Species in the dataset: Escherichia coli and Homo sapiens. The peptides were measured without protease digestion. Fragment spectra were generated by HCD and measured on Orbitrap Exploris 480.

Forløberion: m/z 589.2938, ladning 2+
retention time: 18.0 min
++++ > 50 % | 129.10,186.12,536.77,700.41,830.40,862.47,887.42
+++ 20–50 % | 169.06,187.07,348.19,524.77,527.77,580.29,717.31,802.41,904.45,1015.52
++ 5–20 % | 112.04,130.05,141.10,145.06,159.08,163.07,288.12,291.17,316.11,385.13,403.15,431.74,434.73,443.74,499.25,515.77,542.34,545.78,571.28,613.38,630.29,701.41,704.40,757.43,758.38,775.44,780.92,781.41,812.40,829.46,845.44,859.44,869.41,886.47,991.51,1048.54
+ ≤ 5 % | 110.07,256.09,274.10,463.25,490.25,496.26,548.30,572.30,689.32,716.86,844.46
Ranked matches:
  [Acetyl]-SGESARSLGKGS	very strong
Mods: acetylation on the N-terminus; Precursor error: -0.4 ppm; Explained intensity: 72%; Backbone bonds with an ion: 11 of 11; Protein match: Glutathione S-transferase omega-1 (GSTO1, P78417); Residues: 2-13; Species: Homo sapiens; Observed mass: 1176.573 Da; Order not shown by the fragments: none
Assigned peaks:
b1 130.05
y2-18 145.06
a2 159.08
y2 163.07
b2-18 169.06
int(GK) 186.12
b2 187.07
int(GES-18) 256.09
int(GES) 274.10
a3 288.12
y3 291.17
b3 316.11
y4 348.19
b4-18 385.13
b4 403.15
y9^2 431.74
y10^2 496.26
b10-18^2 499.25
y11-18^2 515.77
y11^2 524.77
b11-18^2 527.77
b11^2 536.77
y6 548.30
parent-18^2 580.29
b6 630.29
a7 689.32
y7 704.40
b7 717.31
y8-18 757.43
y8 775.44
a8 802.41
b8-18 812.40
b8 830.40
y9-18 844.46
y9-17 845.44
y9 862.47
b9-18 869.41
b9 887.42
y10 991.51
b10 1015.52
y11 1048.54